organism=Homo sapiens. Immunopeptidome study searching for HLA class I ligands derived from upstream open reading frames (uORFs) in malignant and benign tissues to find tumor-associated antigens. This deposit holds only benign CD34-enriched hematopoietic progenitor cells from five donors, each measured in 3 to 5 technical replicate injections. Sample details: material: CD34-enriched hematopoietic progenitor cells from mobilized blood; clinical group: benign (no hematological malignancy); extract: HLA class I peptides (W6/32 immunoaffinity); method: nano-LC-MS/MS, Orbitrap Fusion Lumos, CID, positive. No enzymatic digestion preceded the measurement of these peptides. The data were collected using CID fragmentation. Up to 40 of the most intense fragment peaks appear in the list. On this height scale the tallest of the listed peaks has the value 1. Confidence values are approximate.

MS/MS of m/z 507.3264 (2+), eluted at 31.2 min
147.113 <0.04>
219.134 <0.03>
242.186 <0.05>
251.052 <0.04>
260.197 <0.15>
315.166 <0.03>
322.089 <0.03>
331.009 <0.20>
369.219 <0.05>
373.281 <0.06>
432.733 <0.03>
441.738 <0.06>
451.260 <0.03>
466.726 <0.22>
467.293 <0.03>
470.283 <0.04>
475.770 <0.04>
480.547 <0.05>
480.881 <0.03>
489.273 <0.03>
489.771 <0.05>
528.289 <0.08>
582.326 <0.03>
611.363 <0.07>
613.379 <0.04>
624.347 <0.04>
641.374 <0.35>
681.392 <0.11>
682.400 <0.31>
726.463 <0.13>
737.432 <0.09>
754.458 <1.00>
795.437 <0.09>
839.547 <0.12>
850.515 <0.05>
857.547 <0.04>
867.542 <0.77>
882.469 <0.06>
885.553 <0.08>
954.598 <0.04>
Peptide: RLGNSLLLK, probability 0.99
Mods: none
Molecular formula: C45H84N14O12
Monoisotopic mass: 1012.6393 Da
Mass error: -1.1 ppm
Explained intensity: 65%
Bonds covered: 5 of 8
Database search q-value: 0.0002
Protein: Cleavage and polyadenylation specificity factor subunit 1 (CPSF1, Q10570)
Location: 387-395
Taxon: Homo sapiens
Measured neutral mass: 1012.638 Da
Labelled peaks:
147.11: y(1)
242.19: y(2)-H2O
260.20: y(2)
315.17: int NSL
369.22: b(7)-NH3 2+
373.28: y(3)
528.29: b(5)
613.38: a(6)
624.35: b(6)-NH3
641.37: b(6)
726.46: a(7)
737.43: b(7)-NH3
754.46: b(7)
839.55: a(8)
850.52: b(8)-NH3
857.55: y(8)
867.54: b(8)